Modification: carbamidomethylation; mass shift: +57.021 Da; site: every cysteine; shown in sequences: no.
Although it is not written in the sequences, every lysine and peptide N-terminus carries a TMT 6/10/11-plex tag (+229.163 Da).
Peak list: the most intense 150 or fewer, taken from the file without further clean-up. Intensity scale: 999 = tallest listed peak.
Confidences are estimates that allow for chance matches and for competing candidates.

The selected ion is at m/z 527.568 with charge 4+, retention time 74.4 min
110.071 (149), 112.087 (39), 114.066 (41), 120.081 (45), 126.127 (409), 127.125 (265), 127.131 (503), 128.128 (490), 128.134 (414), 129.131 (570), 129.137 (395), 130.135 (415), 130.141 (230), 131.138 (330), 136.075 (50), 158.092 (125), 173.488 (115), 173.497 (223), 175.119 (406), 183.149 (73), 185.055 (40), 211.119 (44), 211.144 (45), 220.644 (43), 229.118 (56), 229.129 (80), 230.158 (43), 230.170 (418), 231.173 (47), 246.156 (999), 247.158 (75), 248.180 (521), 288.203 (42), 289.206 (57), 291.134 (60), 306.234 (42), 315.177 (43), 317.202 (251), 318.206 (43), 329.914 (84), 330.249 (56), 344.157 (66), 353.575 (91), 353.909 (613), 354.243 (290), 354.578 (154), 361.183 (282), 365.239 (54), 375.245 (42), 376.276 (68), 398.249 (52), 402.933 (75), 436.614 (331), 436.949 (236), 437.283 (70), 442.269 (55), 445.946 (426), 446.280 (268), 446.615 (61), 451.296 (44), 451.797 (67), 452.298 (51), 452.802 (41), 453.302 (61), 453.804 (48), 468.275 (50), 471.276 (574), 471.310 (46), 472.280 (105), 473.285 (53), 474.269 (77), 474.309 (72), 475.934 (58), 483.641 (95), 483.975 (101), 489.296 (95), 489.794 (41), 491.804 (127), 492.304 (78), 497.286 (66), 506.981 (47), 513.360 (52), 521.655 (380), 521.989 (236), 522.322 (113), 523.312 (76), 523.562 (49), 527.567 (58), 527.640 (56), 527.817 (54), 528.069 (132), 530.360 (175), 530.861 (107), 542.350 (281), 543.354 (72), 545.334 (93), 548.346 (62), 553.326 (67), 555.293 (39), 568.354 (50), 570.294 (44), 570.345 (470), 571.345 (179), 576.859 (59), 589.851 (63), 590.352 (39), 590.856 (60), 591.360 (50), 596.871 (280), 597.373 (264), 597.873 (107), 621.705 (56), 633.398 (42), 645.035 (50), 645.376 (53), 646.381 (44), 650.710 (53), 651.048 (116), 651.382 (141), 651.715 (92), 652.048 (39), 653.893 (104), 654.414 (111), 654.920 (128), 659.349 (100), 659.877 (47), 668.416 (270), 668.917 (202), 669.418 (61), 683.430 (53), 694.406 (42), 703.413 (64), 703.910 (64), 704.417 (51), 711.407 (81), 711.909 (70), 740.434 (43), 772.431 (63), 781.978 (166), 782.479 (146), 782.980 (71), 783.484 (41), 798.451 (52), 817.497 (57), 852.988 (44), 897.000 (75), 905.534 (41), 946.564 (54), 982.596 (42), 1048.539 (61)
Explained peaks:
175.119,y1 +R
246.156,y2 +A
361.183,y3 +N[+0.9840]
474.269,y4 +L
659.349,y6 +NA
772.431,y7 +L
1048.539,y9 +FE
530.360,b3^2 +KKD
353.909,b3^3
402.933,b4^3 +F
668.416,b5^2 +E
445.946,b5^3
483.641,b6^3 +L
781.978,b7^2 +N
521.655,b7^3
817.497,b8^2 +A
545.334,b8^3
158.092,y1-NH3
229.129,y2-NH3
344.157,y3-NH3
523.312,prec-NH3^4
527.567,prec^4
112.087,immonium R-NH3
120.081,immonium F
230.170,tag ion
126.127,reporter ion
127.125,reporter ion
127.131,reporter ion
128.128,reporter ion
128.134,reporter ion
129.131,reporter ion
129.137,reporter ion
130.135,reporter ion
130.141,reporter ion
131.138,reporter ion
231.173,tag ion M+1
247.158,y2 M+1
354.243,b3^3 M+1
354.578,b3^3 M+2
446.280,b5^3 M+1
446.615,b5^3 M+2
483.975,b6^3 M+1
521.989,b7^3 M+1
522.322,b7^3 M+2
523.562,prec-NH3^4 M+1
527.817,prec^4 M+1
528.069,prec^4 M+2
530.861,b3^2 M+1
668.917,b5^2 M+1
669.418,b5^2 M+2
782.479,b7^2 M+1
782.980,b7^2 M+2
783.484,b7^2 M+3
Best hit: KKDFELNALN[+0.9840]AR [almost certain]
PTMs: deamidation on N10 | Elemental formula: C86[13C]12H162N21[15N]3O26 | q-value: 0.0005

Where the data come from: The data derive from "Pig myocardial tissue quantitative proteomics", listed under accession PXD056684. The sample analysed here came from Sus scrofa domesticus. Sample details: strain: Large White; material: myocardial tissue. For digestion, trypsin was used. Instrument: Orbitrap Fusion; fragmentation: HCD.